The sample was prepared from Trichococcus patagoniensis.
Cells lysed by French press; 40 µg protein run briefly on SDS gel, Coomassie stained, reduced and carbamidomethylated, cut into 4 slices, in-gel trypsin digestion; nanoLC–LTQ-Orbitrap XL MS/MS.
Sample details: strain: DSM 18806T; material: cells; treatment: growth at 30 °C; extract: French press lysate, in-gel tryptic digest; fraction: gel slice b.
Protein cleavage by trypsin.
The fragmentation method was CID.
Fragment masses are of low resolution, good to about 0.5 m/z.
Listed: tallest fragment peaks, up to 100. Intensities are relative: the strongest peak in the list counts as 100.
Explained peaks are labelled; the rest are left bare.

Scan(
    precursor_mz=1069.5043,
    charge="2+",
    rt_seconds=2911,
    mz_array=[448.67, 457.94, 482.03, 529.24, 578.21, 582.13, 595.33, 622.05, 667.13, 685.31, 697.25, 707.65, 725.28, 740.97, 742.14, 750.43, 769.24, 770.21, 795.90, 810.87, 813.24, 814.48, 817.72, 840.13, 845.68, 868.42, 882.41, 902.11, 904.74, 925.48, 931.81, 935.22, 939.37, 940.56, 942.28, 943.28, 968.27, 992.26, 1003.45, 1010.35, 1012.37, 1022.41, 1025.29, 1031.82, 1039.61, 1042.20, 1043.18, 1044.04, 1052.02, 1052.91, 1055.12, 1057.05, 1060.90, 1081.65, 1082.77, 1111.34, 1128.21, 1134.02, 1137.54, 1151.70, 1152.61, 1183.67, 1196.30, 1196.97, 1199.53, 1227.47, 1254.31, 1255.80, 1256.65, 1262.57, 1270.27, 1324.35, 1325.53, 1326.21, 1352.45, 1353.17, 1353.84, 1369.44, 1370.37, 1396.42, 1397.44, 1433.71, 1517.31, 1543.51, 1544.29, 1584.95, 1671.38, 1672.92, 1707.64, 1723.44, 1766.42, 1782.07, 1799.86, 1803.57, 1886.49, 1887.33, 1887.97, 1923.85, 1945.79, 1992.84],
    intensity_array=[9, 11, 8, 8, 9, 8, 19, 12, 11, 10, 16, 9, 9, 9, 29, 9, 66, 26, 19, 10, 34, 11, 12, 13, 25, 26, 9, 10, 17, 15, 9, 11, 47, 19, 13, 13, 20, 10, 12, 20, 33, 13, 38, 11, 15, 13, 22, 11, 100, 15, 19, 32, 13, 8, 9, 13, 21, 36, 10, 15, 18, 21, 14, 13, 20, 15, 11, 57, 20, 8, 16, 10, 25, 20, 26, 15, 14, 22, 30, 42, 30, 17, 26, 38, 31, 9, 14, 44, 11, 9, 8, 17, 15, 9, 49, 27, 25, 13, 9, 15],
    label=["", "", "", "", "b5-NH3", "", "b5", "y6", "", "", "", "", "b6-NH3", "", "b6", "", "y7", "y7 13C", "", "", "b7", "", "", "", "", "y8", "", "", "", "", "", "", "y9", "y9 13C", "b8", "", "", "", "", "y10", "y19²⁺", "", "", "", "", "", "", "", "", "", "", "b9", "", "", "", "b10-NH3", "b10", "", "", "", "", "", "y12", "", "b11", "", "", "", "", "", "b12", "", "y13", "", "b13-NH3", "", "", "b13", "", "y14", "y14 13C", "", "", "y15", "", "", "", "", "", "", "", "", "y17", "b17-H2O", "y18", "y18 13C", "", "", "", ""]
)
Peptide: NHSQQFAEDAAAVFSSMGIK
P(correct): 0.99
Close rivals: none
Precursor mass error: +2.0 ppm
Source protein: phosphoglucomutase (alpha-D-glucose-1,6-bisphosphate-dependent) (C8U37_10249, A0A2T5IQ57)
Protein positions: 89-108
Observed mass: 2136.994 Da